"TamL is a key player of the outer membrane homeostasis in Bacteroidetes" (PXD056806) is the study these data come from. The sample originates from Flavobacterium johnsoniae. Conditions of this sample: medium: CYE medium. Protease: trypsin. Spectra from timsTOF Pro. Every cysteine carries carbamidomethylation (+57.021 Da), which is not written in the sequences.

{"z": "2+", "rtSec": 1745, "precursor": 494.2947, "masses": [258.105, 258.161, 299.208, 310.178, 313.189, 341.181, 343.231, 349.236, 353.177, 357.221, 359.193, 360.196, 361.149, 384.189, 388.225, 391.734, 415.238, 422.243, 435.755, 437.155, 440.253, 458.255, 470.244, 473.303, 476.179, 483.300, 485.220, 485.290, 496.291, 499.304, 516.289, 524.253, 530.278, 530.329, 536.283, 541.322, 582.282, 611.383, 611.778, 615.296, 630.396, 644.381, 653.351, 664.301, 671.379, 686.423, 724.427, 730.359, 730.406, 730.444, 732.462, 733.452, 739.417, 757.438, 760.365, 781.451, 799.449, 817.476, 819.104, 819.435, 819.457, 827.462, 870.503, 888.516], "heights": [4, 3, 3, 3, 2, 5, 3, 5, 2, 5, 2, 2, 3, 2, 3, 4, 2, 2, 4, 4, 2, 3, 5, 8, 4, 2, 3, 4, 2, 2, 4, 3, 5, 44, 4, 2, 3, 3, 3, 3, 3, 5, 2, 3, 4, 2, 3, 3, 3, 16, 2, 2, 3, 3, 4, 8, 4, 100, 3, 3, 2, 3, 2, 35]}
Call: VASTVGLGGVK
Probability: 99%
Formula: C43H78N12O14
Explained intensity: 57%
Cleavages seen: 6 of 10
Source protein: DUF4861 domain-containing protein (Fjoh_3122, A5FF84)
Neutral mass: 986.575 Da
Fragment assignments:
817.48 y9
530.33 y6
888.52 y10
730.44 y8
473.30 y5
341.18 b4-H2O
435.76 y10-H2O^2+
485.29 parent-H2O^2+
458.26 b5
440.25 b5-H2O
870.50 y10-H2O
359.19 b4